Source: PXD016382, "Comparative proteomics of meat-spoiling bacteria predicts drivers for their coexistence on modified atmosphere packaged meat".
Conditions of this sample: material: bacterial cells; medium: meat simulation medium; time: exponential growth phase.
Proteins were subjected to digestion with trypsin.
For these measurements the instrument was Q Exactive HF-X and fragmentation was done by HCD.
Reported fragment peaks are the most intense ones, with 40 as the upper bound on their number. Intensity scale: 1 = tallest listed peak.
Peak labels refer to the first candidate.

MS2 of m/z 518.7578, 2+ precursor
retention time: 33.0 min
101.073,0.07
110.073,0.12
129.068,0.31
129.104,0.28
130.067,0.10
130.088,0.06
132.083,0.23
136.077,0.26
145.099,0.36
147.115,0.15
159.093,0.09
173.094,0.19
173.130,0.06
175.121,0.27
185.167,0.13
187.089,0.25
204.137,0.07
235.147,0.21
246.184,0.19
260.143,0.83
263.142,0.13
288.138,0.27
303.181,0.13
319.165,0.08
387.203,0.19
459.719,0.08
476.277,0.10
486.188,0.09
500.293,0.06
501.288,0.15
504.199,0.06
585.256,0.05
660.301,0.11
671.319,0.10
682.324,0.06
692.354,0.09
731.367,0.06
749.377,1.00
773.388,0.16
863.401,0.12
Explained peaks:
147.115: y1 +K
246.184: y2 +V
476.277: y4 +TE
692.354: y6 +SE
749.377: y7 +G
288.138: b2 +TW
129.104: y1-18
130.088: y1-17
731.367: y7-18
459.719: y8-17^2+
260.143: a2
159.093: W immonium
Best hit: TWGSETEVK, confident
Formula: C45H69N11O17 | Precursor mass error: +13.3 ppm | Explained intensity: 44% | Bonds covered: 5 of 8 | Stretches of unproven order: T1-W2, S4-E5, T6-E7